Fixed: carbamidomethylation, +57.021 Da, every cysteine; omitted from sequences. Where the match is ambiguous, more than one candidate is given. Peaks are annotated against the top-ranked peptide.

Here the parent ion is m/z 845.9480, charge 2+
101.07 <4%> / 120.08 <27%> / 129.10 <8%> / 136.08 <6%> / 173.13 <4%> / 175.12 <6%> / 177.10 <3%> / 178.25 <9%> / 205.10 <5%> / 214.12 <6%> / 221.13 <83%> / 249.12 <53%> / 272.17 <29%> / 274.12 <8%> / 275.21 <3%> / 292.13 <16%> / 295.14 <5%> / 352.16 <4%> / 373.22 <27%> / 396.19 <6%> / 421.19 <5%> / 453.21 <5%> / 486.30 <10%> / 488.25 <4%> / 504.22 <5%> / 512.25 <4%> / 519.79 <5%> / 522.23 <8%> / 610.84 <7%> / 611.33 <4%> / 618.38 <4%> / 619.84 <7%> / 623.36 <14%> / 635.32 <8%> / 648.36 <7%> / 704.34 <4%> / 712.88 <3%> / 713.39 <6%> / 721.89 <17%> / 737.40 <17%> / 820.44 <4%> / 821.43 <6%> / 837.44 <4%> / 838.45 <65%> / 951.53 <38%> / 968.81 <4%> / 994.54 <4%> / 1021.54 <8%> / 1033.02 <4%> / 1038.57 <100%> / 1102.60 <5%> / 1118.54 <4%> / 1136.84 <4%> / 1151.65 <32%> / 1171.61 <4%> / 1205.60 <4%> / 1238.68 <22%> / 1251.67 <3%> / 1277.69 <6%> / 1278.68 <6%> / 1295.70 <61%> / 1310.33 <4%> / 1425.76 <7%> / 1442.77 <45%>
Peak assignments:
| m/z | ion |
|---|---|
| 175.12 | y1 +R |
| 272.17 | y2 +P |
| 373.22 | y3 +T |
| 486.30 | y4 +L |
| 623.36 | y5 +H |
| 737.40 | y6 +N |
| 838.45 | y7 +T |
| 951.53 | y8 +I |
| 1038.57 | y9 +S |
| 519.79 | y9^2+ |
| 1151.65 | y10 +L |
| 1238.68 | y11 +S |
| 619.84 | y11^2+ |
| 1295.70 | y12 +G |
| 648.36 | y12^2+ |
| 1442.77 | y13 +F |
| 721.89 | y13^2+ |
| 249.12 | b2 +TF |
| 396.19 | b3 +F |
| 453.21 | b4 +G |
| 1205.60 | b11 |
| 820.44 | y7-H2O |
| 821.43 | y7-NH3 |
| 1021.54 | y9-NH3 |
| 610.84 | y11-H2O^2+ |
| 611.33 | y11-NH3^2+ |
| 1277.69 | y12-H2O |
| 1278.68 | y12-NH3 |
| 712.88 | y13-H2O^2+ |
| 522.23 | b5-H2O |
| 635.32 | b6-H2O |
| 221.13 | a2 |
| 837.44 | parent-NH3^2+ |
| 177.10 | int(FG-CO) |
| 205.10 | int(FG) |
| 274.12 | int(FGS-H2O) |
| 292.13 | int(FGS) |
| 295.14 | int(FF) |
| 352.16 | int(FFG) |
| 120.08 | imm F |
| 713.39 | y13-H2O^2+ iso1 |
Matches:
1. TFFGSLSITNHLTPR [99%]
Modified residues: none
Formula: C77H119N21O22
Matched intensity: 88%
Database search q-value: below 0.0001
Precursor neutral mass: 1689.881 Da
Order not fixed by the main ion series: T1-F2

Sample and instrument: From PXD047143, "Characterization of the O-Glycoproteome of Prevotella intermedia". Sample: Prevotella intermedia ATCC 25611 = DSM 20706. The sample: strain: ATCC 25611. Proteins were subjected to digestion with trypsin. The measurements were made on Orbitrap Fusion Lumos.